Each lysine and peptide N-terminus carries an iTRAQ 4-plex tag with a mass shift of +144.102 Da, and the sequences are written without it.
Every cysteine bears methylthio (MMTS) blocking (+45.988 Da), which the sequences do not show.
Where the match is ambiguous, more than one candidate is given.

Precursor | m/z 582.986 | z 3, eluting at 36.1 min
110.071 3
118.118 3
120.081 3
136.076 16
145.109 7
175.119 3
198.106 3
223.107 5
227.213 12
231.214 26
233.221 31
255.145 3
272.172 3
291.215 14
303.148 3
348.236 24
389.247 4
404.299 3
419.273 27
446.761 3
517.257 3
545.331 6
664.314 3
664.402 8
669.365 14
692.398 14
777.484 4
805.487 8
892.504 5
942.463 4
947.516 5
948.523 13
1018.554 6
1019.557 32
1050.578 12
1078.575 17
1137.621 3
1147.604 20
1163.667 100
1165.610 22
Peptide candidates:
  RPFFLSGESYAGK 99%
Modifications: only the fixed ones; Chemical formula: C76[13C]6H123N19[15N]2O21; Monoisotopic mass: 1745.9344 Da; Share of listed intensity explained: 46%; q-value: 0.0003; Measured neutral mass: 1745.936 Da
Fragment matches:
y3: 419.273
y2: 348.236
b9: 1165.610
b9-H2O: 1147.604
b8: 1078.575
imm(Y): 136.076
b4: 692.398
y5: 669.365
y1: 291.215
a8: 1050.578
a4: 664.402
b5: 805.487
intact tag: 145.109
b3: 545.331
y8: 942.463
a5: 777.484
b6^2: 446.761
imm(F): 120.081
a9: 1137.621

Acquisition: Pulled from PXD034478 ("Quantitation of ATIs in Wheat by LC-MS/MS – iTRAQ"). Species in the dataset: Triticum aestivum and Triticum turgidum subsp. durum. Enzyme: trypsin. These spectra were measured on Q Exactive HF.